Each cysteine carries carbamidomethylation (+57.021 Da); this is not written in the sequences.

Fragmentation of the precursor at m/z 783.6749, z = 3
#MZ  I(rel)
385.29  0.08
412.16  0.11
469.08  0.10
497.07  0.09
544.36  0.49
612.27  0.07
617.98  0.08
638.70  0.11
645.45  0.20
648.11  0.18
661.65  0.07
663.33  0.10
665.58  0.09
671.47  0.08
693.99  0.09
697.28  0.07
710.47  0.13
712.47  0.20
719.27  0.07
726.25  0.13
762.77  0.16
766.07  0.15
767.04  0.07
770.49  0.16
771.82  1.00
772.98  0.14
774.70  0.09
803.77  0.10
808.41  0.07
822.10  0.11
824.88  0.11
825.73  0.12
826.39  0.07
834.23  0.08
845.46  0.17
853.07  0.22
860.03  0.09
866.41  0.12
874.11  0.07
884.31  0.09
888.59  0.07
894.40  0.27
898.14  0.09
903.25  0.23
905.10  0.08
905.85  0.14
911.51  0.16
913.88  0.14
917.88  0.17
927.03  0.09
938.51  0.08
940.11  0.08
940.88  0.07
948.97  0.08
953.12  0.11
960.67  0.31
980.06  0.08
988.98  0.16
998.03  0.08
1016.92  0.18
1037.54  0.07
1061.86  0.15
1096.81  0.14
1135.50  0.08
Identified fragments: b5 = 412.16, y6 = 544.36, y7 = 645.45, y15^2 = 719.27, b18^2 = 762.77, b9 = 770.49, y8-H2O = 808.41, y8 = 826.39, b19^2 = 853.07, y9-NH3 = 866.41, y19^2 = 884.31, b21-H3PO4^2 or b20^2 = 903.25, b24^2 = 1037.54, y23^2 = 1061.86
Sequence: GVAALGLTSAAS[+79.9663]GGSEGGT[+79.9663]TPGGGTR
Match confidence: less likely, 35%
Also possible: GVAALGLTSAASGGS[+79.9663]EGGT[+79.9663]TPGGGTR (less likely, 20%); GVAALGLTSAAS[+79.9663]GGS[+79.9663]EGGTTPGGGTR (less likely, 10%); GVAALGLTSAAS[+79.9663]GGSEGGTT[+79.9663]PGGGTR (less likely, 10%); none of these (less likely, 25%)
These differ only in where the modification sits.

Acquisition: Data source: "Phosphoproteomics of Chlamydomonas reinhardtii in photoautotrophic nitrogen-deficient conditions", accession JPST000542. Proteolysis: trypsin. Measurements were performed with LTQ Orbitrap as the instrument. Fragment m/z values are accurate only to about 0.5.